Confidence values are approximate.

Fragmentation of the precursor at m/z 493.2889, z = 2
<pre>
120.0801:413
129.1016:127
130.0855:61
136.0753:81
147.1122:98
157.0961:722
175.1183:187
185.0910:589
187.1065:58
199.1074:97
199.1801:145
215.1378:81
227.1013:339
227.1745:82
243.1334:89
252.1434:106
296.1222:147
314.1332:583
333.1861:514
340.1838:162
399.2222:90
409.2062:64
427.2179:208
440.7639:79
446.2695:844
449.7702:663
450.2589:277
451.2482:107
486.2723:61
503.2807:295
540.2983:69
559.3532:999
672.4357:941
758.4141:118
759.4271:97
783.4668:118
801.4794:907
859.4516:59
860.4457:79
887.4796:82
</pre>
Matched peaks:
175.1183 → y1
333.1861 → y3
446.2695 → y4
559.3532 → y5
672.4357 → y6
801.4794 → y7
449.7702 → y8 2+
185.0910 → b2
314.1332 → b3
427.2179 → b4
540.2983 → b5
783.4668 → y7-H2O
440.7639 → y8-H2O 2+
296.1222 → b3-H2O
409.2062 → b4-H2O
157.0961 → a2
399.2222 → a4
199.1074 → internal PE-CO
199.1801 → internal LL-CO
215.1378 → internal EL-CO
227.1013 → internal PE
227.1745 → internal LL
243.1334 → internal EL
340.1838 → internal PEL
Possible sequences:
#1 SPELLLGTR [99%]
Formula: C43H76N12O14; Calculated mass: 984.5604 Da; Precursor mass error: +2.9 ppm; Matched intensity: 80%; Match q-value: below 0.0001; Precursor neutral mass: 984.563 Da; Residues whose order the peaks leave open: G7-T8

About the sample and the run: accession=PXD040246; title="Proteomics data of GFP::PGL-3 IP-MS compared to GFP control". Sample species: Caenorhabditis elegans. Sample conditions: material: embryos; treatment: heat stress (26 °C); extract: GFP-Trap immunoprecipitation. Cleaved with trypsin. Mass spectrometer: Orbitrap Exploris 480. Fragmentation method: HCD.